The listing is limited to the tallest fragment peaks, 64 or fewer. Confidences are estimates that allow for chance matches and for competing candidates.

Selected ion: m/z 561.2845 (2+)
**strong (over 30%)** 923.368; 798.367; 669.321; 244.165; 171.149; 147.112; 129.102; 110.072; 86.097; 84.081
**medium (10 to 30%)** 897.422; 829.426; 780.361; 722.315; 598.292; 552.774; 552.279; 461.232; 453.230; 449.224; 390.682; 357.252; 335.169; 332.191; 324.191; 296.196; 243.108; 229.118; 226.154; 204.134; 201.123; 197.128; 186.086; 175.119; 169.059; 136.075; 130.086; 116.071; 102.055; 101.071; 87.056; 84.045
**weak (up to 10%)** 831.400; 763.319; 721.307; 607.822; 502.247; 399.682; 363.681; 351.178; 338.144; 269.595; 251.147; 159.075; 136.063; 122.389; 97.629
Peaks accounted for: 147.112 y1 +K; 204.134 y2 +G; 332.191 y3 +Q; 461.232 y4 +E; 598.292 y5 +H; 669.321 y6 +A; 335.169 y6^2+; 798.367 y7 +E; 399.682 y7^2+; 897.422 y8 +V; 449.224 y8^2+; 324.191 b3 +(pyro)-QLV; 453.230 b4 +E; 129.102 y1-18; 130.086 y1-17; 780.361 y7-18; 390.682 y7-18^2+; 84.045 a1; 197.128 a2; 296.196 a3; 552.279 prec-18^2+; 552.774 prec-17^2+; 186.086 internal QG; 201.123 internal VE-28; 229.118 internal VE; 338.144 internal EAH; 84.081 imm K-17; 86.097 imm L/I; 101.071 imm Q; 102.055 imm E; 110.072 imm H
Top candidate: (pyro)-QLVEAHEQGK
Reliability: confident, 99%
Alternatives: nothing close
Modifications: cyclisation to pyroglutamate on the N-terminus; Calculated mass: 1120.5513 Da; Mass error: +2.8 ppm; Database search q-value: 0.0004; From protein: Elongator complex protein 3 (Elp3, Q9CZX0); Position in protein: 25-34; Organism: Mus musculus; Stretches of unproven order: Q1-L2

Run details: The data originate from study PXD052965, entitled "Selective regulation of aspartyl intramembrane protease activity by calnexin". The sample was obtained from Mus musculus. Sample details: material: testis; treatment: immunoprecipitation with anti-SPPL2c beads; extract: 0.5% DDM lysate, on-bead tryptic digest. Digestion was done with trypsin. Instrument for these spectra: Q Exactive HF.